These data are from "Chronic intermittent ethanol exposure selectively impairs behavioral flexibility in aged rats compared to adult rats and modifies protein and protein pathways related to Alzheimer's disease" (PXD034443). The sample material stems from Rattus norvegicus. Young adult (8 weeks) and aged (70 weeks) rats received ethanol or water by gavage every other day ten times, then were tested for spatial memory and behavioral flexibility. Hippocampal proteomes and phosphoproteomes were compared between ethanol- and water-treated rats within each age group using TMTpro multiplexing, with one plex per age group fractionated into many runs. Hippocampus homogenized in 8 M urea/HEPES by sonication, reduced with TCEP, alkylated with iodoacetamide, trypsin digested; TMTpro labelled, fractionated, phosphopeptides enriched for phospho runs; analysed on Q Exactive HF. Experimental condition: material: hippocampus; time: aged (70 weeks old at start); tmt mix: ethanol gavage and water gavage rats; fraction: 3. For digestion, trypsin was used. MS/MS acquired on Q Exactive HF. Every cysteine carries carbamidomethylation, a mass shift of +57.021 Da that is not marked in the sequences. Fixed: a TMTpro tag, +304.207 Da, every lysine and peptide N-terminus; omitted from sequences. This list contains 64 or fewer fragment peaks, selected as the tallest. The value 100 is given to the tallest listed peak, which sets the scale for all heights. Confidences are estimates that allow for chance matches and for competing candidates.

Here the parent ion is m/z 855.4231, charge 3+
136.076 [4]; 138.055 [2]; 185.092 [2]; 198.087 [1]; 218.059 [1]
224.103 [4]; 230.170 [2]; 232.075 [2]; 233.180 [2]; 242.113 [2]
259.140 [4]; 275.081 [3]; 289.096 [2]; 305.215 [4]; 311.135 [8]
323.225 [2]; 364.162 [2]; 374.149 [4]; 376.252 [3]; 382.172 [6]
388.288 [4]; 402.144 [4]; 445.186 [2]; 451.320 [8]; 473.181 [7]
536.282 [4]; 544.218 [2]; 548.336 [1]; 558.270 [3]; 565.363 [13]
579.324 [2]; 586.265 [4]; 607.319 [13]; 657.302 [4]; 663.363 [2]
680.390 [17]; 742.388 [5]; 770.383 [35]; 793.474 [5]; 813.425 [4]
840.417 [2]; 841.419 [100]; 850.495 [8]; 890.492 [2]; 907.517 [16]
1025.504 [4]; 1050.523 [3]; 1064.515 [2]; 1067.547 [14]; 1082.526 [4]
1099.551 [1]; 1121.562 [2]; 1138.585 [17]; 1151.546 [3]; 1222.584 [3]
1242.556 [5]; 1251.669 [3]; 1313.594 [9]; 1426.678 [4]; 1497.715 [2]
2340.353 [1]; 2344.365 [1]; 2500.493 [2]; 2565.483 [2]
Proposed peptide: ACAYAPSGCAIACGGLDNK
Assignment confidence: secure, 99%
Calculated monoisotopic mass: 2563.2478 Da | Error: -0.1 ppm | Matched intensity: 84% | Cleavages seen: 17 of 18 | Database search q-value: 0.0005 | Protein's organism: Rattus norvegicus | Precursor neutral mass: 2563.247 Da | Specificity: one end was not made by the enzyme | Order not fixed by the main ion series: P6-S7
Labelled peaks:
451.32 → y1+
565.36 → y2+
680.39 → y3+
793.47 → y4+
850.50 → y5+
907.52 → y6+
1067.55 → y7+
1138.59 → y8+
1251.67 → y9+
376.25 → b1+
536.28 → b2+
607.32 → b3+
770.38 → b4+
841.42 → b5+
1025.50 → b7+
1082.53 → b8+
1242.56 → b9+
1313.59 → b10+
1426.68 → b11+
1497.72 → b12+
548.34 → y2-NH3+
663.36 → y3-NH3+
890.49 → y6-NH3+
1050.52 → y7-NH3+
1121.56 → y8-NH3+
1064.52 → b8-H2O+
579.32 → a3+
742.39 → a4+
813.43 → a5+
185.09 → PS internal
218.06 → GC internal
224.10 → PSG-H2O internal
232.08 → CA internal
242.11 → PSG internal
275.08 → CGG internal
289.10 → GCA internal
402.14 → PSGC internal
473.18 → PSGCA internal
586.27 → PSGCAI internal
136.08 → immonium Y
305.22 → tag ion